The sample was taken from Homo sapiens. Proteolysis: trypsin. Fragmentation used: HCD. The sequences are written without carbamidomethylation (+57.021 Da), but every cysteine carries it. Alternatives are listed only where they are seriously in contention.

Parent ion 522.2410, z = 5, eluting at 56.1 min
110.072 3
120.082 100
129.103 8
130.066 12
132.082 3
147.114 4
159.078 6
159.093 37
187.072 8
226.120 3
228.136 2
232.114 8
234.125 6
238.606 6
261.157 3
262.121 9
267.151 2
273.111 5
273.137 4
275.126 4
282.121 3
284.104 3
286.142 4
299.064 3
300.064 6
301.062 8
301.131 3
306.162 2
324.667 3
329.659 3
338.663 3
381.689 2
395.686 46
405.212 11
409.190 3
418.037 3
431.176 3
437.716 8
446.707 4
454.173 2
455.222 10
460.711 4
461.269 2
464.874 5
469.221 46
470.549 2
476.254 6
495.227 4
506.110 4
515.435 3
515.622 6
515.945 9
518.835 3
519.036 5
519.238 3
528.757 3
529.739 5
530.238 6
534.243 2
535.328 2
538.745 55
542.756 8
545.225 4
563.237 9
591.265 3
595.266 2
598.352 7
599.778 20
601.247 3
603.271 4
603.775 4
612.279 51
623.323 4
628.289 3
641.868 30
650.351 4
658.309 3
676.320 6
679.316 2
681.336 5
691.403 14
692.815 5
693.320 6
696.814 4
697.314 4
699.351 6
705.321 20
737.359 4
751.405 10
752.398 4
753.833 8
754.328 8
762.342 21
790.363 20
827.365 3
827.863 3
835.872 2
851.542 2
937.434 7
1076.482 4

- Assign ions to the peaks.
  147.11 is y1 | 261.16 is y2 | 405.21 is y4 | 476.25 is y5 | 623.32 is y6 | 737.36 is y7 | 437.72 is y8^2+ | 495.23 is y9^2+ | 1076.48 is y10 | 538.75 is y10^2+ | 612.28 is y11^2+ | 705.32 is y12^2+ | 470.55 is y12^3+ | 762.34 is y13^2+ | 835.87 is y14^2+ | 275.13 is b2 | 238.61 is b4^2+ | 563.24 is b5 | 282.12 is b5^2+ | 676.32 is b6 | 338.66 is b6^2+ | 790.36 is b7 | 395.69 is b7^2+ | 937.43 is b8 | 469.22 is b8^2+ | 542.76 is b9^2+ | 599.78 is b10^2+ | 692.82 is b11^2+ | 129.10 is y1-H2O | 529.74 is y10-H2O^2+ | 603.27 is y11-H2O^2+ | 753.83 is y13-NH3^2+ | 827.37 is y14-NH3^2+ | 545.23 is b5-H2O | 658.31 is b6-H2O | 329.66 is b6-H2O^2+ | 460.71 is b8-NH3^2+ | 534.24 is b9-NH3^2+ | 591.27 is b10-NH3^2+ | 518.84 is precursor-NH3^5+ | 228.14 is int LN | 234.13 is int NF-CO | 262.12 is int NF | 273.14 is int NW-CO | 301.13 is int NW | 409.19 is int NFF | 454.17 is int SDHN | 595.27 is int FFNW | 110.07 is immonium H | 120.08 is immonium F | 159.09 is immonium W | 519.04 is precursor-NH3^5+ isotope | 519.24 is precursor-NH3^5+ 2nd isotope | 530.24 is y10-H2O^2+ isotope | 603.78 is y11-H2O^2+ isotope | 693.32 is b11^2+ isotope | 754.33 is y13-NH3^2+ isotope | 827.86 is y14-NH3^2+ isotope

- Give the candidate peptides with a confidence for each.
  * HHNSSLNFFNWFSDHNFAGSNK (0.99)

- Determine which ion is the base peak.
  The signal at m/z 120.082 is annotated immonium F: the immonium ion of phenylalanine.